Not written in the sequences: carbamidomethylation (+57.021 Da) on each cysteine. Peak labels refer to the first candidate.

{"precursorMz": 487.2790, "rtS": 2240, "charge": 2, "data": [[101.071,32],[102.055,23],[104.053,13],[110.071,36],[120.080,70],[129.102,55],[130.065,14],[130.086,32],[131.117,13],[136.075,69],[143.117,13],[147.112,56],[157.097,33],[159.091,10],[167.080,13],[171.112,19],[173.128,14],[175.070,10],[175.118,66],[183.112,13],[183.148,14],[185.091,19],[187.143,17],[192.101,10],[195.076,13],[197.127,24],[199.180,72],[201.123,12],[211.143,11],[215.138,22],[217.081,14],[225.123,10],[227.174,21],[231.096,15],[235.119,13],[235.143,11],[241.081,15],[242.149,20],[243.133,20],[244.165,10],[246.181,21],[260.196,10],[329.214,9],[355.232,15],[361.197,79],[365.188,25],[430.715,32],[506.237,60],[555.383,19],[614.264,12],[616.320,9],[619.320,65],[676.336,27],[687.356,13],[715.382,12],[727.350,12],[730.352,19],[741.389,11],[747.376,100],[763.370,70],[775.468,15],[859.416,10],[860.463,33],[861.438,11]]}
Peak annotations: y1 +R = 175.118, y4 +AME = 506.237, y5 +I = 619.320, y6 +Q = 747.376, y7 +L = 860.463, b2 +IL = 227.174, b3 +Q = 355.232, y6-NH3 = 730.352, y6-H2O 2+ = 365.188, a2 = 199.180, imm. Q = 101.071, imm. E = 102.055, imm. M = 104.053
Best candidate: ILQIAMER, probability 99%
Modifications: none
Formula: C42H76N12O12S
Theoretical neutral mass: 972.5426 Da
Precursor mass error: +0.8 ppm
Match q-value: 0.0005
Protein match: Probable inactive 1-aminocyclopropane-1-carboxylate synthase-like protein 2 (LOC116308956, A0A6P8JCK1)
Measured neutral mass: 972.543 Da

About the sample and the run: This sample is of Actinia fragacea origin. Enzyme: trypsin. Mass spectrometer: Q Exactive HF.